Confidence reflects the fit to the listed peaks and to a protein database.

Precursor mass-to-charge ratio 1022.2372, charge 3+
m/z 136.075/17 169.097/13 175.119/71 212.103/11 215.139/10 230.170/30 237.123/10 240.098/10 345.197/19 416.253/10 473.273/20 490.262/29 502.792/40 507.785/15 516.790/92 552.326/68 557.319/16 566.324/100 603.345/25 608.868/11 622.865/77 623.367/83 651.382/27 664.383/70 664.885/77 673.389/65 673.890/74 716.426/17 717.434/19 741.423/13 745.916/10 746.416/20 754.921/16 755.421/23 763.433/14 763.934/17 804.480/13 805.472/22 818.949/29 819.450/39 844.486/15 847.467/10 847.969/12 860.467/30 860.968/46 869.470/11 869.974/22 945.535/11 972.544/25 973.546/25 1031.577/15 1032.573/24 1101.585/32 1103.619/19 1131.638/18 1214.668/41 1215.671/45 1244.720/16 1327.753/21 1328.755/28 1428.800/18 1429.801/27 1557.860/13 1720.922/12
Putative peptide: (tmt)-DK(tmt)ENSVLTYQTILEQQILSIDR
Reliability: very strong, 99%
Could also be: none found
Calculated mass: 3063.6858 Da; Mass error: +1.3 ppm; Matched intensity: 80%; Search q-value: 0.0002; Organism: Mus musculus; Precursor neutral mass: 3063.690 Da; Order taken from the database: K2-E3, S19-D21
Peak annotations:
m/z 136.075/17 [imm(Y)] 169.097/13 [?] 175.119/71 [y1] 212.103/11 [?] 215.139/10 [LT internal] 230.170/30 [cleaved tag] 237.123/10 [y4-NH3²⁺] 240.098/10 [?] 345.197/19 [b1] 416.253/10 [b3²⁺] 473.273/20 [b4²⁺] 490.262/29 [y4] 502.792/40 [?] 507.785/15 [b5-H2O²⁺] 516.790/92 [b5²⁺] 552.326/68 [?] 557.319/16 [b6-H2O²⁺] 566.324/100 [b6²⁺] 603.345/25 [y5] 608.868/11 [?] 622.865/77 [b7²⁺] 623.367/83 [b7²⁺ M+1] 651.382/27 [?] 664.383/70 [y11²⁺] 664.885/77 [y11²⁺ M+1] 673.389/65 [b8²⁺] 673.890/74 [b8²⁺ M+1] 716.426/17 [y6] 717.434/19 [?] 741.423/13 [?] 745.916/10 [b9-H2O²⁺] 746.416/20 [?] 754.921/16 [b9²⁺] 755.421/23 [b9²⁺ M+1] 763.433/14 [?] 763.934/17 [?] 804.480/13 [?] 805.472/22 [?] 818.949/29 [b10²⁺] 819.450/39 [b10²⁺ M+1] 844.486/15 [y7] 847.467/10 [?] 847.969/12 [?] 860.467/30 [y14²⁺] 860.968/46 [b11-NH3²⁺] 869.470/11 [b11²⁺] 869.974/22 [b11²⁺ M+1] 945.535/11 [b4] 972.544/25 [y8] 973.546/25 [b13-H2O²⁺] 1031.577/15 [?] 1032.573/24 [b5] 1101.585/32 [y9] 1103.619/19 [?] 1131.638/18 [b6] 1214.668/41 [y10] 1215.671/45 [y10 M+1] 1244.720/16 [b7] 1327.753/21 [y11] 1328.755/28 [b8-NH3] 1428.800/18 [y12] 1429.801/27 [y12 M+1] 1557.860/13 [?] 1720.922/12 [b11-NH3]

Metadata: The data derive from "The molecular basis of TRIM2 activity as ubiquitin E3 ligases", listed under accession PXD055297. The study's record names Homo sapiens and Mus musculus. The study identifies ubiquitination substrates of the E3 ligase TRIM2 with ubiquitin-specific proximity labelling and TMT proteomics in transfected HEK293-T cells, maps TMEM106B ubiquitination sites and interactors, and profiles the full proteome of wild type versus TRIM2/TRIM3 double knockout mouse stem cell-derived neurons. Digestion: trypsin. Fragmentation by HCD.